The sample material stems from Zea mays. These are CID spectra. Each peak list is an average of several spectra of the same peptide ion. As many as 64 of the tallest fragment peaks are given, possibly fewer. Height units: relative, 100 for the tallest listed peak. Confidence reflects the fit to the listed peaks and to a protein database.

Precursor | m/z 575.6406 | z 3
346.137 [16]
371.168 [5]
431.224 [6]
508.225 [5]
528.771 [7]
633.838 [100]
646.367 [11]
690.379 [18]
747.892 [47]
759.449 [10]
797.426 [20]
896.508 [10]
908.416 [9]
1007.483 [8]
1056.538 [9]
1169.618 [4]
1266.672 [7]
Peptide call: MVDIPLC[+57.0215]HISEAVIK
Chance of being right: 0.99
Lower-ranked matches: none found
Modifications: carbamidomethylation on C7 | Elemental formula: C76H129N19O22S2 | Monoisotopic mass: 1723.9001 Da | Intensity explained: 92% | Bond coverage: 9 of 14 | Order taken from the database: S10-K15
Ions assigned:
346.137 [16] b_3
371.168 [5] internal PLC[+57.0215]
431.224 [6] unassigned
508.225 [5] internal PLC[+57.0215]H
528.771 [7] y_9(2+)
633.838 [100] y_11(2+)
646.367 [11] y_6
690.379 [18] y_12(2+)
747.892 [47] y_13(2+)
759.449 [10] y_7
797.426 [20] y_14(2+)
896.508 [10] y_8
908.416 [9] unassigned
1007.483 [8] unassigned
1056.538 [9] y_9
1169.618 [4] y_10
1266.672 [7] y_11